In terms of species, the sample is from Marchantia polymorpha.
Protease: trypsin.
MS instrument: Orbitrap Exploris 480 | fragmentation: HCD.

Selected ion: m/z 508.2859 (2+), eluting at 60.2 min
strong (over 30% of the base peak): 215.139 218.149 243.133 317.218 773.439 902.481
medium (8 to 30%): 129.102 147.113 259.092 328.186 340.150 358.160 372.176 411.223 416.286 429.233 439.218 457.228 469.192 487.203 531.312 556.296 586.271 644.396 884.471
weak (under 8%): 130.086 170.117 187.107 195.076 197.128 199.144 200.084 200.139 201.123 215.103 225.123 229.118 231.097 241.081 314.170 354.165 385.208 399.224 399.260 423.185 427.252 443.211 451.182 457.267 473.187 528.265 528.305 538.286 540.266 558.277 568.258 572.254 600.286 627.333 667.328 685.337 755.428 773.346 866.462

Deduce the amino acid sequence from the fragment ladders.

Precursor at m/z 508.2859 and 2+, hence neutral mass 1014.557 Da.

y series, C-terminal end first, starting from the mass of water plus a proton (19.018):
y1 147.113: +128.095 = K
y2 218.149: +71.036 = A
y3 317.218: +99.069 = V
y4 416.286: +99.068 = V
y5 531.312: +115.026 = D
y6 644.396: +113.084 = L/I
y7 773.439: +129.043 = E
y8 902.481: +129.042 = E
Interval from the last y ion to the full peptide (MH+): 113.08 = L/I

The b series is read from the N-terminus and starts from a proton (1.007):
b2 243.133: +242.126 = possibly E + L/I, or K + N
b3 372.176: +129.043 = E
b5 600.286: +228.110 = possibly D + L/I, or E + V, or M + P

The matched peptide is IEELDVVAK, calculated mass 1014.560 Da. The steps do not tell L from I, so the letters chosen there are not shown by the ladders.

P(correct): 99%
What each peak is: 147.113 y1 | 218.149 y2 | 317.218 y3 | 416.286 y4 | 531.312 y5 | 644.396 y6 | 773.439 y7 | 902.481 y8 | 243.133 b2 | 372.176 b3 | 600.286 b5 | 129.102 y1-H2O | 130.086 y1-NH3 | 200.139 y2-H2O | 201.123 y2-NH3 | 399.260 y4-NH3 | 755.428 y7-H2O | 884.471 y8-H2O | 225.123 b2-H2O | 354.165 b3-H2O | 215.139 a2 | 187.107 int(DV-CO) | 199.144 int(VV) | 215.103 int(DV) | 229.118 int(LD) | 231.097 int(EE-CO) | 241.081 int(EE-H2O) | 259.092 int(EE) | 314.170 int(DVV) | 328.186 int(LDV) | 340.150 int(ELD-H2O) | 358.160 int(ELD) | 385.208 int(DVVA) | 427.252 int(LDVV) | 457.228 int(ELDV) | 487.203 int(EELD)